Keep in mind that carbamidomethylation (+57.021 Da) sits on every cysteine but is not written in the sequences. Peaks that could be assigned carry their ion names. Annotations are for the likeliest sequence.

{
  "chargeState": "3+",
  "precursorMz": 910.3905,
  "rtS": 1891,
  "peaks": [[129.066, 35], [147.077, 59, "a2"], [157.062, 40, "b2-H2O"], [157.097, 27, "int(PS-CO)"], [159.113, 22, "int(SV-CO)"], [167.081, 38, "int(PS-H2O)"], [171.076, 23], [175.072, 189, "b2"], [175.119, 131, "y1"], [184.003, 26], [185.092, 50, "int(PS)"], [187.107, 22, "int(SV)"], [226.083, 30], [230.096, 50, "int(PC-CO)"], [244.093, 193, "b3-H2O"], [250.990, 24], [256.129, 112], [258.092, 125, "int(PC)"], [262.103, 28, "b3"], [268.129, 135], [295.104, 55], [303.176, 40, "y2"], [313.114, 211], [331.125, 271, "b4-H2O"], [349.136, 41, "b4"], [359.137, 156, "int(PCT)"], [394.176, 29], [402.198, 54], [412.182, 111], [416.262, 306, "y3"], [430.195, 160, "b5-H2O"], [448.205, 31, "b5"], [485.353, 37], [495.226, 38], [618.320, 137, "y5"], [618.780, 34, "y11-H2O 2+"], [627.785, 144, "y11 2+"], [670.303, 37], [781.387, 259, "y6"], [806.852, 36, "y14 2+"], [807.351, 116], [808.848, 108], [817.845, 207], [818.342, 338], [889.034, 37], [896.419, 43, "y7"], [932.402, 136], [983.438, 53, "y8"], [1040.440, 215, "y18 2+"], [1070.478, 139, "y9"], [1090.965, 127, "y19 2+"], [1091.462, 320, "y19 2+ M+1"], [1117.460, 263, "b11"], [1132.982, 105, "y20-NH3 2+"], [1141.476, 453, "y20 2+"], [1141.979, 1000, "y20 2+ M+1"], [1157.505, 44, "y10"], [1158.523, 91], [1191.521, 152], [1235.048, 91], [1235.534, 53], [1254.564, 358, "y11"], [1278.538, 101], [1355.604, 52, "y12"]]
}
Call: SSSSVTTSETQPCTPSSSDYSDLQR with a sodium ion in place of a proton (+21.982 Da); the site is not settled
P(correct): 90%
Source protein: Vasodilator-stimulated phosphoprotein (VASP, P50552)
Precursor neutral mass: 2728.150 Da

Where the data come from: Origin (species): Homo sapiens. Protein digestion was performed with trypsin. Note that the data were acquired on Q Exactive with HCD fragmentation.